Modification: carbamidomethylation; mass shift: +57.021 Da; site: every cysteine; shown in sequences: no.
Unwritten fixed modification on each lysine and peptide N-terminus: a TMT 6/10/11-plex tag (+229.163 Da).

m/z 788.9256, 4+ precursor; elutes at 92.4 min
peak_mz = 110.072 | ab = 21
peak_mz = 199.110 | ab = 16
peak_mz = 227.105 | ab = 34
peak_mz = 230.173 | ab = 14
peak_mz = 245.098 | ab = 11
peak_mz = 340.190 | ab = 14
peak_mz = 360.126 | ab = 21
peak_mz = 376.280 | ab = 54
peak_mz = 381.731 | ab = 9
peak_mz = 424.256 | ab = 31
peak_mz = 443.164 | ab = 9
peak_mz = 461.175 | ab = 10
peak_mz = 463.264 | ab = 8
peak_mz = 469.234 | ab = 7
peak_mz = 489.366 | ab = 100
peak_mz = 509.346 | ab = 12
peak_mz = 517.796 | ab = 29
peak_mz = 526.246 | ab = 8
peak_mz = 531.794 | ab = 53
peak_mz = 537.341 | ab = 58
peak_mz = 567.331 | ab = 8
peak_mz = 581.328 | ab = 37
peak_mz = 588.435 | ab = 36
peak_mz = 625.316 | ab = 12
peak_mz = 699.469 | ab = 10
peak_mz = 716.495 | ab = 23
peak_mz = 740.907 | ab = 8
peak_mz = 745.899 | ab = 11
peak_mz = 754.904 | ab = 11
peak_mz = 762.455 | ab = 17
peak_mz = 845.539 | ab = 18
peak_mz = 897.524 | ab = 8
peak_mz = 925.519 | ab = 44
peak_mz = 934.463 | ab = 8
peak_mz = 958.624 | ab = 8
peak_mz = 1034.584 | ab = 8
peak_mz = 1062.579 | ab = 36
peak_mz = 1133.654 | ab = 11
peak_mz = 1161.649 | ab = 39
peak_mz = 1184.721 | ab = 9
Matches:
  GHIPGAYHVPSYPM[Oxidation]DTPELEQVLK - very strong
Modifications: oxidation on M14
Monoisotopic mass: 3151.6418 Da
Mass error: +10.0 ppm
Bonds covered: 15 of 23
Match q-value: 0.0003
Protein: Rhodanese domain protein (Dhaf_3866, B8FS94)
Position in protein: 77-100
Precursor neutral mass: 3151.673 Da
Residues the ladder does not order: G1-H2, P4-A6, P10-Y12, P13-D15, P17-E18
Labelled peaks: 110.072 (immonium H), 199.110 (internal TP), 227.105 (internal PE), 230.173 (intact tag), 245.098 (internal PM[Oxidation]), 340.190 (internal PEL), 360.126 (internal PM[Oxidation]D), 376.280 (y1), 381.731 (b6++), 424.256 (b2), 461.175 (internal PM[Oxidation]DT), 463.264 (b7++), 469.234 (internal PELE), 489.366 (y2), 509.346 (a3), 526.246 (internal PGAYH), 531.794 (b8++), 537.341 (b3), 581.328 (b9++), 588.435 (y3), 625.316 (internal PGAYHV), 699.469 (y4-NH3), 716.495 (y4), 745.899 (b12-H2O++), 754.904 (b12++), 762.455 (b6), 845.539 (y5), 897.524 (a7), 925.519 (b7), 934.463 (b15++), 958.624 (y6), 1034.584 (a8), 1062.579 (b8), 1133.654 (a9), 1161.649 (b9), 1184.721 (y8)

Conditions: Sample: Desulfitobacterium hafniense DCB-2. For digestion, trypsin was used. The instrument in this experiment was Orbitrap Fusion Lumos; ions were fragmented by HCD.